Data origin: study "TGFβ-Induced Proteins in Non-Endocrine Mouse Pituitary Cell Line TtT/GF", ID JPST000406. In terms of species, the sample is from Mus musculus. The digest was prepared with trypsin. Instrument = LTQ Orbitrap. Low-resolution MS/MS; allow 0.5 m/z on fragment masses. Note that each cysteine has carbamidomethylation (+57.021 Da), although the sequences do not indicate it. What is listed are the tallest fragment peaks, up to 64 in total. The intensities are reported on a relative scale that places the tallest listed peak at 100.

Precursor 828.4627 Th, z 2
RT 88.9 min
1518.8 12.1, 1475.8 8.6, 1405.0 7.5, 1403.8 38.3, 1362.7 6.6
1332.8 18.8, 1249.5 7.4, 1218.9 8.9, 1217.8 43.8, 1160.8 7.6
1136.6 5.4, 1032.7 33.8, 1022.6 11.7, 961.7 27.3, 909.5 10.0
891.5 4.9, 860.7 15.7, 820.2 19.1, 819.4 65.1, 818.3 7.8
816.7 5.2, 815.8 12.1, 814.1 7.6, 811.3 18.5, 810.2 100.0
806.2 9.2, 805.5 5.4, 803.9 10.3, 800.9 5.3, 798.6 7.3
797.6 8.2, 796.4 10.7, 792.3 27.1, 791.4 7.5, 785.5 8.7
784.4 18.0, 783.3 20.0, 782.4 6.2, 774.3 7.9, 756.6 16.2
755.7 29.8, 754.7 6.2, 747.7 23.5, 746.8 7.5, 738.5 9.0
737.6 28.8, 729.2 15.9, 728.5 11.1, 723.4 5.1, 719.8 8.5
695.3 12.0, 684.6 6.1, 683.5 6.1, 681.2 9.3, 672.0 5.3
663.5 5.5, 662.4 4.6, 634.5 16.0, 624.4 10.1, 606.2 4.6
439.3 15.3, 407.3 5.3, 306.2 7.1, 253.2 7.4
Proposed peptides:
  HDADGQATLLNLLLR(+6.02) (confidence 0.99)
Molecular formula: C65[13C]6H120N22O23 | Calculated monoisotopic mass: 1654.9098 Da | Explained intensity: 48% | Backbone bonds with an ion: 14 of 14
Marked peaks: 407.3 [y3]; 634.5 [y5]; 747.7 [y6]; 860.7 [y7]; 961.7 [y8]; 1032.7 [y9]; 1160.8 [y10]; 1217.8 [y11]; 1332.8 [y12]; 1403.8 [y13]; 1518.8 [y14]; 253.2 [b2]; 439.3 [b4]; 624.4 [b6]; 695.3 [b7]; 796.4 [b8]; 909.5 [b9]; 1022.6 [b10]; 1136.6 [b11]; 1249.5 [b12]; 1362.7 [b13]; 1475.8 [b14]; 306.2 [b3-H2O]; 606.2 [b6-H2O]; 891.5 [b9-H2O]; 819.4 [parent-H2O 2+]; 1218.9 [y11 M+1]; 1405.0 [y13 M+1]